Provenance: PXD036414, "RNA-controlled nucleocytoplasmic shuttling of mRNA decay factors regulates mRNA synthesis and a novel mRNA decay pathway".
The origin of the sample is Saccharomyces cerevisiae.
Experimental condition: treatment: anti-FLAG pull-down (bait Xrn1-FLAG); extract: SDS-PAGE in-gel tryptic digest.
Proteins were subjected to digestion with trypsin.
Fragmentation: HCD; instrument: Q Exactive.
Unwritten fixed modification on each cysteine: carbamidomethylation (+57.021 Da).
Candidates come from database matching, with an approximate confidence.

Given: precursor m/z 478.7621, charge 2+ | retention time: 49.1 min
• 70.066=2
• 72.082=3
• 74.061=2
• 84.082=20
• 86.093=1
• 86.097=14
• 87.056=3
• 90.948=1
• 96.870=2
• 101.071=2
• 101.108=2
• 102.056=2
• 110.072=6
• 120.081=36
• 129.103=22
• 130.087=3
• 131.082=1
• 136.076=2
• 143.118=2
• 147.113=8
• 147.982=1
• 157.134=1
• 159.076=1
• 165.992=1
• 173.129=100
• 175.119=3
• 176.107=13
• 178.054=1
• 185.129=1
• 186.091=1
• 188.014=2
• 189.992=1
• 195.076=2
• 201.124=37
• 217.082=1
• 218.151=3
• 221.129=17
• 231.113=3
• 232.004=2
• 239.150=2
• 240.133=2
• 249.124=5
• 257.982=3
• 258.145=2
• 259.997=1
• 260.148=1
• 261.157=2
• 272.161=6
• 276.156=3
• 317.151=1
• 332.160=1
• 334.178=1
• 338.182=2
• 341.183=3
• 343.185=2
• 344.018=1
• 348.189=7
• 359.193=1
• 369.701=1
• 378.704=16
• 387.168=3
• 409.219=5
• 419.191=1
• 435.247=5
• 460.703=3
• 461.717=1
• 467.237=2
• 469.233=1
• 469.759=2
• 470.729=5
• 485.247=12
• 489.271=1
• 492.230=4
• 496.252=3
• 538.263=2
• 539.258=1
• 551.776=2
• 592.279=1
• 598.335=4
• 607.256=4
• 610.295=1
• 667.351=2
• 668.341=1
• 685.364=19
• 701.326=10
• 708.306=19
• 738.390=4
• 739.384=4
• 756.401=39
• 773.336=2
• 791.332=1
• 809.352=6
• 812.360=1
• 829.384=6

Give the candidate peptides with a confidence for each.
SLASIHSNK
Assignment confidence: secure, 99%

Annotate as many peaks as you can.
84.082 (immonium K-NH3); 86.097 (immonium L/I); 87.056 (immonium N); 101.108 (immonium K); 110.072 (immonium H); 129.103 (y1-H2O); 130.087 (y1-NH3); 131.082 (int. AS-CO); 147.113 (y1); 157.134 (int. LA-CO); 159.076 (int. AS); 173.129 (a2); 185.129 (int. LA); 201.124 (b2); 261.157 (y2); 272.161 (b3); 334.178 (y6-H2O++); 338.182 (int. SIH); 341.183 (b4-H2O); 343.185 (y6++); 348.189 (y3); 359.193 (b4); 369.701 (y7-H2O++); 378.704 (y7++); 409.219 (int. ASIH); 435.247 (y8++); 467.237 (y4-H2O); 469.759 (prec-H2O++); 485.247 (y4); 598.335 (y5); 667.351 (y6-H2O); 668.341 (y6-NH3); 685.364 (y6); 738.390 (y7-H2O); 756.401 (y7)
Apparently also in the isolation window: FTTDSEEK (2+), giving 249.124 (b2); 276.156 (y2); 492.230 (y4); 607.256 (y5); 708.306 (y6); 809.352 (y7)